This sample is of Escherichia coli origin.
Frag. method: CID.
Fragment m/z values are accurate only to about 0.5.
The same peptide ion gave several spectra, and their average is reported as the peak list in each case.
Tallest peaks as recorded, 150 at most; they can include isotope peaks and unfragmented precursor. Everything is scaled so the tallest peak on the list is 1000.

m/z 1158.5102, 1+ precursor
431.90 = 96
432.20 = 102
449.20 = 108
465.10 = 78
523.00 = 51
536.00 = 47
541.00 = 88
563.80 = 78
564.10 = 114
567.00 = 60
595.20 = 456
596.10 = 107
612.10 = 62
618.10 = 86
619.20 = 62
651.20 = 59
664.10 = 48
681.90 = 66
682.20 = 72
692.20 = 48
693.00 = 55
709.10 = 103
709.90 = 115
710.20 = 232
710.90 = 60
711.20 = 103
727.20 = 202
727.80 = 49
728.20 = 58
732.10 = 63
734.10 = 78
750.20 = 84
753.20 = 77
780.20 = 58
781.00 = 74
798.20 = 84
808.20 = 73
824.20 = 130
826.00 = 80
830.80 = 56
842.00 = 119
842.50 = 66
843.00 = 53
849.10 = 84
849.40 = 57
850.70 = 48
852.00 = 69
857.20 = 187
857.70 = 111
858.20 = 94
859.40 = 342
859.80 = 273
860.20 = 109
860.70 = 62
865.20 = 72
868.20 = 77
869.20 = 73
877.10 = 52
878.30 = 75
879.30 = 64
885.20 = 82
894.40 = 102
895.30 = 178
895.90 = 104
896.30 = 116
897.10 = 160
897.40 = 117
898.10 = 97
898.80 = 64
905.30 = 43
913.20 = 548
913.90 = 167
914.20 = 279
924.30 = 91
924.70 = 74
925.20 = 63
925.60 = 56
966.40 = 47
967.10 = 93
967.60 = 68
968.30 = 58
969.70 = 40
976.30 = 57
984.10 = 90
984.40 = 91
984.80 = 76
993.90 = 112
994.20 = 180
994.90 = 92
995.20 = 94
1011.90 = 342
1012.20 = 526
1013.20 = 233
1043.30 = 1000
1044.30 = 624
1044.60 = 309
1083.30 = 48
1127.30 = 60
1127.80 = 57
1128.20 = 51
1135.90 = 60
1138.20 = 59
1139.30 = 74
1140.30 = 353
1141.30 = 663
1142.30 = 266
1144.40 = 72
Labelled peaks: y_4 (432.20), b_4 (564.10), y_5 (595.20), y_5 M+1 (596.10), b_5-18 (709.10), y_6 (710.20), b_5 (727.20), b_6-18 (824.20), y_7 (857.20), a_7 (885.20), b_7-18 (895.30), b_7 (913.20), b_8-18 (994.20), b_8 (1012.20), b_8 M+1 (1013.20), y_8 (1043.30), y_8 M+1 (1044.30), parent-18 (1140.30), parent-17 (1141.30)
Proposed peptide: DWFDYDAVK (confidence 99%)
Mods: none | Species: Escherichia coli | Order not fixed by the main ion series: D6-A7